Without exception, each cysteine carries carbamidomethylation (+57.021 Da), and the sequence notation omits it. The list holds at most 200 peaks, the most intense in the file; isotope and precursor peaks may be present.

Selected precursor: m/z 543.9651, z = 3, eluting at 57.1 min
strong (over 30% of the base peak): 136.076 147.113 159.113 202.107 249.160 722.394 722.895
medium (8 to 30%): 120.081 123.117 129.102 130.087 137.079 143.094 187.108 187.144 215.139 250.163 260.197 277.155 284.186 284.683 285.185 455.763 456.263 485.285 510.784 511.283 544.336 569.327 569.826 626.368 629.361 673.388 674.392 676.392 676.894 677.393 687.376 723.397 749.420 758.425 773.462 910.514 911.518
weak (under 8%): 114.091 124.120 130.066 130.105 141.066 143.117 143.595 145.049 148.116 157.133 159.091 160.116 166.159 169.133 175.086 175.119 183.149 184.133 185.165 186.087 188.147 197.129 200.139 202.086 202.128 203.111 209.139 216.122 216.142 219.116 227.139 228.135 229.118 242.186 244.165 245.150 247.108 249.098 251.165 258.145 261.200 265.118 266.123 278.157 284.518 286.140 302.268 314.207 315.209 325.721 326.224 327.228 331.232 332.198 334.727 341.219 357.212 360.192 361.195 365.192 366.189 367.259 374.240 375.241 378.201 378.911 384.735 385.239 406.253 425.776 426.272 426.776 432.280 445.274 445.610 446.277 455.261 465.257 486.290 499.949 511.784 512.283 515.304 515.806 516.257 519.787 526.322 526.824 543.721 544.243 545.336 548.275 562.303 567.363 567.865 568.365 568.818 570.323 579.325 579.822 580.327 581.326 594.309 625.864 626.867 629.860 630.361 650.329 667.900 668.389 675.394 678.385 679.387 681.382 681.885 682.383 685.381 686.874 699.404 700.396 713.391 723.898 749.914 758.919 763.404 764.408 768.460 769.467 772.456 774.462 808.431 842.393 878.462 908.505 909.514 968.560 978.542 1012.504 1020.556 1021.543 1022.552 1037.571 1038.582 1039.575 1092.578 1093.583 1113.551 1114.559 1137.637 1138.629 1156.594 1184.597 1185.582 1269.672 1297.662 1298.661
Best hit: SVADVEGVRDVATALK [99%]
Modifications: none; Molecular formula: C69H120N20O25; Monoisotopic mass: 1628.8733 Da; Explained intensity: 27%; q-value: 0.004; Protein's organism: Ectocarpus siliculosus; Cleavage: one end was not made by the enzyme; Stretches of unproven order: S1-V2, G7-A12
Ions assigned: 147.113 (y1); 260.197 (y2); 331.232 (y3); 432.280 (y4); 515.304 (y10(2+)); 579.822 (y11(2+)); 629.361 (y12(2+)); 686.874 (y13(2+)); 722.394 (y14(2+)); 187.108 (b2); 258.145 (b3); 650.329 (b13(2+)); 129.102 (y1-H2O); 130.087 (y1-NH3); 242.186 (y2-H2O); 314.207 (y3-NH3); 699.404 (y7-H2O); 713.391 (y14-H2O(2+)); 159.113 (a2); 286.140 (internal VAD); 357.212 (internal ATAL); 130.105 (y1-H2O 13C); 148.116 (y1 13C); 160.116 (a2 13C); 261.200 (y2 13C); 515.806 (y10(2+) 13C); 629.860 (y12(2+) 13C); 630.361 (y12(2+) 13C2); 687.376 (y13(2+) 13C); 722.895 (y14(2+) 13C); 723.397 (y14(2+) 13C2); 723.898 (y14(2+) 13C3)

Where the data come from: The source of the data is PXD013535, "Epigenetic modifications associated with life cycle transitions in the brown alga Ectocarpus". organism=Ectocarpus siliculosus. The digesting enzyme was trypsin. Instrument = Q Exactive HF-X; fragmentation = HCD.